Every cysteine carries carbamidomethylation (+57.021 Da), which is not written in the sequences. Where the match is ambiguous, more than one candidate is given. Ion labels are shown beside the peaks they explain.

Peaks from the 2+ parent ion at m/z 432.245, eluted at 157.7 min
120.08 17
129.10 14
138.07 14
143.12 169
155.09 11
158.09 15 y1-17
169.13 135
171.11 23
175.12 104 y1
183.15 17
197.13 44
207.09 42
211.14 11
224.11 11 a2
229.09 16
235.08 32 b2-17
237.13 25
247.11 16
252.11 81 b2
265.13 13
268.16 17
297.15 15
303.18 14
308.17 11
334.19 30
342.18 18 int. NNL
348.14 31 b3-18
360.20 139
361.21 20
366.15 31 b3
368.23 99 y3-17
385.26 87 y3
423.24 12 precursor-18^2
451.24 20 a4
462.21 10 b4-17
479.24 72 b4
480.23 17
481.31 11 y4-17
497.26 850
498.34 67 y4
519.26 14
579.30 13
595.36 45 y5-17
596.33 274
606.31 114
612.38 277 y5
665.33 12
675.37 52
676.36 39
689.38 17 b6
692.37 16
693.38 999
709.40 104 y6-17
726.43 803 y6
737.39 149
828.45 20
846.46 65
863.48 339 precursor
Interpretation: HNNLPIR (firm, 99%)
Mods: none
Calculated mass: 862.4773 Da
Protein match: Collagen-binding protein (APY09_03360, A0A0V8RZP8)
Protein positions: 197-203
Protein's organism: Schaalia odontolytica
Residues the ladder does not order: P5-I6

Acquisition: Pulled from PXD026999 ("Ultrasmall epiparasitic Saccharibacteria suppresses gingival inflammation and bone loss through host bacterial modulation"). The sample under study is from Schaalia odontolytica. Recorded for this sample: material: cell wall; medium: brain heart infusion (BHI) broth; time: 24 h growth; extract: mutanolysin-released cell wall proteins. The digesting enzyme was trypsin. Acquisition instrument: Orbitrap Fusion.